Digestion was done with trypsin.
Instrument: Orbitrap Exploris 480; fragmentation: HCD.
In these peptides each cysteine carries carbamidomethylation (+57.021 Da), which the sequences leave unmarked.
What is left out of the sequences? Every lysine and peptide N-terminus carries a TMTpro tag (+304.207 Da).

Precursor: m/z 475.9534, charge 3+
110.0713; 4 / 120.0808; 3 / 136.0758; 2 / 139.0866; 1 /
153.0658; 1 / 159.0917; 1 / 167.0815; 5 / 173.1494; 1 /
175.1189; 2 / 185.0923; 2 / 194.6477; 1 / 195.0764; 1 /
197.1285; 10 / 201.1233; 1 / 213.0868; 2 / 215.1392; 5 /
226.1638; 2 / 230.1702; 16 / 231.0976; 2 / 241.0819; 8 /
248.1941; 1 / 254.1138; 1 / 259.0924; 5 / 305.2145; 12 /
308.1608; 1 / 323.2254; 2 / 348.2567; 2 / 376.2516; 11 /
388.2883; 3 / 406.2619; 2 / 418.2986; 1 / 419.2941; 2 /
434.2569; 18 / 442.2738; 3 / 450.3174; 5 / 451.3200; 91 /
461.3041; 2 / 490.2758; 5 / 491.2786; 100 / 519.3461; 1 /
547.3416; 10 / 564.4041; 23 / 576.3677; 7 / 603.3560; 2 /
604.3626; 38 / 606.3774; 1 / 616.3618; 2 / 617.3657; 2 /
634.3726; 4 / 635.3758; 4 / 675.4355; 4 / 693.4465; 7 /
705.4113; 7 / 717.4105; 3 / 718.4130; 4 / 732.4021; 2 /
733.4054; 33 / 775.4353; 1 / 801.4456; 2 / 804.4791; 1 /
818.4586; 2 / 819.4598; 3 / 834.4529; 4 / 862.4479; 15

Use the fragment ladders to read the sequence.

Precursor m/z = 475.9534, charge = 3+, neutral mass = 1424.838 Da.

The y ions, taken from the C-terminus, build up from water plus a proton (19.018):
y1 451.3200: +432.3022 = K(+304.21)
y2 564.4041: +113.0841 = L/I
y3 693.4465: +129.0424 = E
From the last y ion to the whole peptide (MH+): 732.40 = an unresolved gap

Start at 1.007 (a proton) and follow the b series from the N-terminus:
b1 376.2516: +375.2443 = A with the terminal +304.21
b2 491.2786: +115.0270 = D
b3 604.3626: +113.0840 = L/I
b4 733.4054: +129.0428 = E
b5 862.4479: +129.0425 = E
How far from the last b ion to MH+ minus water? 545.39 = a gap (could be K(+304.21) + L/I, in either order)

The peptide in the match is ADIEEIK, at 1424.837 Da by calculation. The mass differences alone cannot distinguish L from I.

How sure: 99%
Peak identities: 451.3200 y1, 226.1638 y1++, 564.4041 y2, 693.4465 y3, 376.2516 b1, 491.2786 b2, 604.3626 b3, 733.4054 b4, 862.4479 b5, 675.4355 y3-H2O, 804.4791 y4-H2O, 348.2567 a1, 576.3677 a3, 705.4113 a4, 834.4529 a5, 231.0976 int(EE-CO), 241.0819 int(EE-H2O), 259.0924 int(EE), 305.2145 cleaved tag